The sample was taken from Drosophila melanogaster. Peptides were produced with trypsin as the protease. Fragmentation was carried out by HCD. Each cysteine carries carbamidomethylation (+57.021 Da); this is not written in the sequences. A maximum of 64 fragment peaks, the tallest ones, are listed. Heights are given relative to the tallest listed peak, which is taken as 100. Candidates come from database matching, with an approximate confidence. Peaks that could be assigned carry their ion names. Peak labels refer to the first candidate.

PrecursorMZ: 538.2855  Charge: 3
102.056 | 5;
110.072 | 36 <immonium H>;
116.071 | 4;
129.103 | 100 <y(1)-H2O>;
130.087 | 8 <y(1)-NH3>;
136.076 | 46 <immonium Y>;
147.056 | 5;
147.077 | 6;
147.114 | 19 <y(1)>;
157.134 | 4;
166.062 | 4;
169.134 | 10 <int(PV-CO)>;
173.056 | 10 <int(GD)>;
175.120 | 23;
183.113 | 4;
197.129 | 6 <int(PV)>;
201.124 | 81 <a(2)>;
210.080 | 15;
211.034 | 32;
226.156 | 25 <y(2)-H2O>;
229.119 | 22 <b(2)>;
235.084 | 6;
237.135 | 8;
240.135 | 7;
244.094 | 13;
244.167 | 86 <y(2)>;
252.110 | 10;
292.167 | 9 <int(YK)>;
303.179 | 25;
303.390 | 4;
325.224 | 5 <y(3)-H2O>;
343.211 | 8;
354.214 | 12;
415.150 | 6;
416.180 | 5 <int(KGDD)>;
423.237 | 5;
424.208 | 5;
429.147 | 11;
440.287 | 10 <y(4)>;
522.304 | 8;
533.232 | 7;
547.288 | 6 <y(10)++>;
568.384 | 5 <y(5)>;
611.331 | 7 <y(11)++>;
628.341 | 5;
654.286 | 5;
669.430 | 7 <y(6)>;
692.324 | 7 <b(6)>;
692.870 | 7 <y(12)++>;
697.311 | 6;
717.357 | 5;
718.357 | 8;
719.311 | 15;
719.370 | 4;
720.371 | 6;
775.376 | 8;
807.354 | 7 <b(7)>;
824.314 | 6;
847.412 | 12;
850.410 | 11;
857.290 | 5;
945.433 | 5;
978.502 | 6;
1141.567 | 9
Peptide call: DLYKGDDHTKPVPK (0.99)
Molecular formula: C72H113N19O23
Calculated mass: 1611.8257 Da
Intensity explained: 60%
Cleavages seen: 10 of 13
Protein: Citrate transport protein (sea, Q7KSQ0)
Taxon: Drosophila melanogaster
Neutral mass: 1611.835 Da
Order not shown by the fragments: D1-L2, G5-D6, P11-V12